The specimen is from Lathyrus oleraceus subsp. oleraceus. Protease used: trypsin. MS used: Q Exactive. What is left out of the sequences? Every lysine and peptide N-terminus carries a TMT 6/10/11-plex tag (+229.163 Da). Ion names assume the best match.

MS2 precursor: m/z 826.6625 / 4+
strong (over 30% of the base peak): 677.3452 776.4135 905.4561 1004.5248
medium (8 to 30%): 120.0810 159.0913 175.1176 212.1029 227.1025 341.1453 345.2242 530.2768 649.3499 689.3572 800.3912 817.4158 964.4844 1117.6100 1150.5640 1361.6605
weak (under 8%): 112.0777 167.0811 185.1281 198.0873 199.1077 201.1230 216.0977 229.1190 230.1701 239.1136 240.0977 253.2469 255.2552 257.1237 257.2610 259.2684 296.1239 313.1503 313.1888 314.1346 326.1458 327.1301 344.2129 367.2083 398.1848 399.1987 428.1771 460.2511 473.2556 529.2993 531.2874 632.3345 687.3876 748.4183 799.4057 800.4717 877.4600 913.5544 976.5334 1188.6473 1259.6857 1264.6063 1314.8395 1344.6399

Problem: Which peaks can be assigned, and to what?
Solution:
| m/z | ion |
|---|---|
| 120.0810 | immonium F |
| 159.0913 | immonium W |
| 175.1176 | y1 |
| 185.1281 | LA internal |
| 198.0873 | QS-H2O internal |
| 199.1077 | PE-CO internal |
| 201.1230 | VE-CO internal |
| 212.1029 | NP internal |
| 216.0977 | QS internal |
| 227.1025 | PE internal |
| 229.1190 | VE internal |
| 230.1701 | whole tag |
| 257.1237 | QQ internal |
| 296.1239 | SPE-H2O internal |
| 313.1503 | QSP internal |
| 314.1346 | SPE internal |
| 326.1458 | NPN internal |
| 341.1453 | PEN internal |
| 344.2129 | b1 |
| 345.2242 | y3 |
| 398.1848 | PNW internal |
| 399.1987 | AAQQ internal |
| 428.1771 | SPEN internal |
| 460.2511 | y4 |
| 473.2556 | b2 |
| 530.2768 | b3 |
| 531.2874 | y5 |
| 632.3345 | y6 |
| 649.3499 | a4 |
| 677.3452 | b4 |
| 689.3572 | y7 |
| 748.4183 | a5 |
| 776.4135 | b5 |
| 799.4057 | y8-H2O |
| 800.3912 | y8-NH3 |
| 817.4158 | y8 |
| 877.4600 | a6 |
| 905.4561 | b6 |
| 964.4844 | y9 |
| 976.5334 | a7 |
| 1004.5248 | b7 |
| 1117.6100 | b8 |
| 1150.5640 | y10 |
| 1188.6473 | b9 |
| 1259.6857 | b10 |
| 1264.6063 | y11 |
| 1344.6399 | y12-NH3 |
| 1361.6605 | y12 |

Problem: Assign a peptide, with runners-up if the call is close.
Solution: NEGFVEVLAAQQSPENPNWFQGTADAVR
Conf.: 99%
Lower-ranked matches: none in contention

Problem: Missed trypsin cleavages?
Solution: Zero.